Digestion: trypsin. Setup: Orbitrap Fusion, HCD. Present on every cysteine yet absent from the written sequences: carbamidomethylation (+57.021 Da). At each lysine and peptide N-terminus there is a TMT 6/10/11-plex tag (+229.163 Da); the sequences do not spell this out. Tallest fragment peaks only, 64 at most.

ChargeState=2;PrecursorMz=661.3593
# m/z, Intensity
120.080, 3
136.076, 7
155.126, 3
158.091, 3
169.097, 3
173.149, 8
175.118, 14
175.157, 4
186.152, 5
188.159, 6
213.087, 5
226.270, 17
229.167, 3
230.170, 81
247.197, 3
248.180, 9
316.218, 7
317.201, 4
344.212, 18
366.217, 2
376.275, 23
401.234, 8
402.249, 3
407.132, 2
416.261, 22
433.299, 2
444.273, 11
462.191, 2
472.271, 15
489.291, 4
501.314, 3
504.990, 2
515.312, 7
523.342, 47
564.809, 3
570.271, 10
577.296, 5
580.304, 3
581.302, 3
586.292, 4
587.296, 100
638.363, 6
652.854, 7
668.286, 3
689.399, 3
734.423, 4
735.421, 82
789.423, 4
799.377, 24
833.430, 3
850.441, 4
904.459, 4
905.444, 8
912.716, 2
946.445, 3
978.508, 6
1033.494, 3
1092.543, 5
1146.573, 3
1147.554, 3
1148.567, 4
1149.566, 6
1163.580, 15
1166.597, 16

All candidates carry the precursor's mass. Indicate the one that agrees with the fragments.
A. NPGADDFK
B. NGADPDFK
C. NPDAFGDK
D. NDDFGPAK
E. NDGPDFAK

Choice B, NGADPDFK. Matching b and y ions: 7 for A, 10 for B, 4 for C, 4 for D and 4 for E.

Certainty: 99%
Peaks accounted for:
  120.080 imm F
  213.087 internal DP
  230.170 whole tag
  316.218 a1
  344.212 b1
  376.275 y1
  401.234 b2
  444.273 a3
  472.271 b3
  523.342 y2
  570.271 b4-NH3
  587.296 b4
  735.421 y4
  799.377 b6
  833.430 y5-NH3
  904.459 y6-NH3
  946.445 b7
  978.508 y7